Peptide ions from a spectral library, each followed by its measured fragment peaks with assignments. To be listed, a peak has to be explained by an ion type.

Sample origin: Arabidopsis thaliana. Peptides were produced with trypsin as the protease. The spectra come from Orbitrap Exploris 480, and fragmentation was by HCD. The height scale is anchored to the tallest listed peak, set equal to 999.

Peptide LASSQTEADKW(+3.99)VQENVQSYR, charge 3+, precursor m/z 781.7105
136.075	293	Imm-Y
157.133	754	a_2
159.077	130	int(AS)
175.072	115	int(SS)
175.119	561	y_1
185.128	946	b_2
216.097	184	int(SQ)
228.134	136	int(VQ)
272.160	258	b_3
425.213	340	y_3
470.225	116	b_5-17
487.251	116	b_5
503.238	144	y_8-18^2+
553.273	454	y_4
766.375	428	y_6
813.893	120	y_13^2+
877.430	130	y_7-18
878.406	185	y_14^2+
895.429	525	y_7
928.946	244	y_15^2+
984.463	304	y_16-17^2+
992.979	113	y_16^2+
1006.440	149	y_8-17
1023.490	999	y_8
1027.990	119	y_17-17^2+
1036.490	134	y_17^2+
1036.997	190	y_17^2+ isotope
1071.496	171	y_18-17^2+
1080.008	340	y_18^2+
1122.548	623	y_9
1295.613	198	y_10-17
1312.617	464	y_10
1440.741	135	y_11
1626.765	123	y_13
Match confidence: high

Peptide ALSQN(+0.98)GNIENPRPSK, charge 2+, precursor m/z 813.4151
129.102	236	y_1-18
147.113	92	y_1
157.133	569	a_2
185.129	556	b_2
216.098	239	int(SQ)
331.196	219	y_3
556.294	144	y_10^2+
584.355	553	y_5
669.326	237	y_12-17^2+
698.395	315	y_6
721.355	353	y_13^2+
804.414	125	precursor-18^2+
804.908	144	precursor-17^2+
827.443	469	y_7
940.523	283	y_8
1054.574	142	y_9
1111.589	495	y_10
1209.590	182	y_11-17
1226.611	999	y_11
1354.677	129	y_12
1441.713	296	y_13
Match confidence: very high

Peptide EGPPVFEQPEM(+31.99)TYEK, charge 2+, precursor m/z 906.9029
120.080	97	Imm-F
127.086	81	int(GP-28)
129.102	256	y_1-18
130.085	64	y_1-17
136.075	153	Imm-Y
147.112	166	y_1
155.082	82	int(GP)
169.134	132	int(PV-28)
187.071	162	b_2
197.126	83	int(PV)
252.133	56	int(GPP)
258.145	71	y_2-18
266.114	241	b_3-18
276.155	63	y_2
284.123	96	b_3
294.181	192	int(PPV)
351.201	68	int(GPPV)
363.165	188	b_4-18
381.179	75	b_4
452.248	72	a_5
462.234	273	b_5-18
480.242	133	b_5
540.267	73	y_4
570.289	64	int(PPVFE)
609.291	61	b_6-18
627.316	58	b_6
698.350	88	int(PPVFEQ)
703.300	155	y_5
765.344	67	y_12^2+
783.281	69	int(PEM(+31.99)TYE)
813.868	999	y_13^2+
911.366	84	y_7-18
929.394	943	y_7
1039.443	105	y_8-18
1040.428	330	y_8-17
1057.448	162	y_8
1186.494	290	y_9
1333.560	803	y_10
1432.643	115	y_11
1529.687	372	y_12
Match confidence: high

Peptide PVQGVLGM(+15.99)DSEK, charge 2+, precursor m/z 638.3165
129.102	644	y_1-18
130.086	212	y_1-17
147.113	369	y_1
169.133	999	a_2
197.128	420	b_2
285.156	152	int(VQG)
325.185	241	b_3
363.188	101	y_3
382.211	120	b_4
531.247	138	y_10-18^2+
618.273	233	y_6-64
682.268	260	y_6
731.355	168	y_7-64
795.355	274	y_7
887.444	290	y_9-64
894.420	88	y_8
951.445	316	y_9
1015.503	102	y_10-64
1061.482	115	y_10-18
1062.475	156	y_10-17
1079.504	93	y_10
1178.588	122	y_11
Match confidence: very high